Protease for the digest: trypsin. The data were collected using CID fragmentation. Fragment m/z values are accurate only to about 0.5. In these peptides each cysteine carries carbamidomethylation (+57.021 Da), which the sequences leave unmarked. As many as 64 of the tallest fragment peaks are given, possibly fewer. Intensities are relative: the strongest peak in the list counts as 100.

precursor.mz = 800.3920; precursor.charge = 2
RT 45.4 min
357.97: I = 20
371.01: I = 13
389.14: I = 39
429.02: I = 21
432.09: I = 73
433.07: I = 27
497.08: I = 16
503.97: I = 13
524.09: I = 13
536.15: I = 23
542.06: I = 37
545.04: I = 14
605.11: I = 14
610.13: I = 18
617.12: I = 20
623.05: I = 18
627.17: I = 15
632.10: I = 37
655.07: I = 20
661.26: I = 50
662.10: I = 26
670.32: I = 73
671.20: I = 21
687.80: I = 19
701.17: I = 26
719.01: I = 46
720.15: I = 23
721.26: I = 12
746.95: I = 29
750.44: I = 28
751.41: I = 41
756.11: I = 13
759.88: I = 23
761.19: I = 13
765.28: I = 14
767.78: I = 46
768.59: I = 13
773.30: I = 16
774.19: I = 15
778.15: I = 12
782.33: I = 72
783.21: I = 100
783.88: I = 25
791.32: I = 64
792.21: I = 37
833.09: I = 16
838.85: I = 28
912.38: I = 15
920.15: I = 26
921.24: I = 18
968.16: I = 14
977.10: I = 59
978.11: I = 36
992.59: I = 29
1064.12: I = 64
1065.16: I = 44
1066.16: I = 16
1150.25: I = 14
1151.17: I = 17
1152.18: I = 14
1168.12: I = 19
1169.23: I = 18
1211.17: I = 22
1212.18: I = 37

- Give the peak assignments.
  432.09 [y3], 545.04 [y4], 632.10 [y5], 719.01 [y6], 833.09 [y7], 920.15 [y8], 977.10 [y9], 1064.12 [y10], 1211.17 [y11], 670.32 [y12^2], 389.14 [b3], 536.15 [b4], 623.05 [b5], 968.16 [b9], 701.17 [y6-H2O], 371.01 [b3-H2O], 605.11 [b5-H2O], 1150.25 [b11-H2O], 791.32 [precursor-H2O^2], 433.07 [y3+i], 720.15 [y6+i], 921.24 [y8+i], 978.11 [y9+i], 1065.16 [y10+i]

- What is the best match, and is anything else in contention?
  - IFQFSGSNSSIQER [99%]

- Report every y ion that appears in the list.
  y3, y4, y5, y6, y7, y8, y9, y10, y11 and y12.

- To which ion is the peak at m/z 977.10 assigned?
  Peak at m/z 977.10, assigned y9: the last 9 residues (GSNSSIQER), charge 1+.

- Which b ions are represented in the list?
  b3, b4, b5 and b9.